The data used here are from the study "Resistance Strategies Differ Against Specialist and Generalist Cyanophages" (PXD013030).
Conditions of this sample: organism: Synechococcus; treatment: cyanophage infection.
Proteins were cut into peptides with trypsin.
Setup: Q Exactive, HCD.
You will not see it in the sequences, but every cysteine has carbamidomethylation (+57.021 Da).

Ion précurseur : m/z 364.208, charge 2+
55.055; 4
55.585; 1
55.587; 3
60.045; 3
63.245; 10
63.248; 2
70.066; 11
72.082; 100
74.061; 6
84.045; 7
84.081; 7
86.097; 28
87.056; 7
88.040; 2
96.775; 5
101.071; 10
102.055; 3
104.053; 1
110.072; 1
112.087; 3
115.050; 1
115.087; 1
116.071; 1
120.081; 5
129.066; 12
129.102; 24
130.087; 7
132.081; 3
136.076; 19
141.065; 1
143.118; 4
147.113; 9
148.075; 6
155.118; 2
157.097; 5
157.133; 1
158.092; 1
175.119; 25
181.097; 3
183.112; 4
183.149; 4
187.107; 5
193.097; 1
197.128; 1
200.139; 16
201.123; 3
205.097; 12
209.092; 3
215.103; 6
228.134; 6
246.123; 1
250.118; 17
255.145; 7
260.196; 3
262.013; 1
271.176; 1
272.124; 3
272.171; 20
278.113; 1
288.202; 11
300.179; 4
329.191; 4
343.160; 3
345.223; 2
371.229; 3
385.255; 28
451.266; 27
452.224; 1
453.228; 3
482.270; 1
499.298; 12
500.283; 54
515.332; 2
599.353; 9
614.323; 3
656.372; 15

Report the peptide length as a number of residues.
A total of 7 residues.

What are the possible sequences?
1. AGVDIPR (high)

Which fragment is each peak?
72.082 imm(V) | 500.283 y4 | 86.097 imm(L/I) | 385.255 y3 | 175.119 y1 | 129.102 internal-GV-CO | 272.171 y2 | 200.139 a3 | 656.372 y6 | 129.066 b2 | 70.066 imm(P) | 101.071 a2 | 599.353 y5 | 255.145 y2-NH3 | 228.134 b3 | 215.103 internal-VD | 157.097 internal-GV | 187.107 internal-VD-CO | 300.179 y5++ | 112.087 imm(R-NH3) | 272.124 internal-GVD | 343.160 b4 | 88.040 imm(D) | 158.092 y1-NH3 | 482.270 y4-H2O

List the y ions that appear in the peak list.
y1, y2, y3, y4, y5 and y6.

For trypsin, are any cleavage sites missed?
No missed cleavages.

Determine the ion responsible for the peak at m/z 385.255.
m/z: 385.255 | Ion: y3 | Description: the last 3 residues (IPR), charge 1+

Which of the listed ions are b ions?
b2, b3 and b4.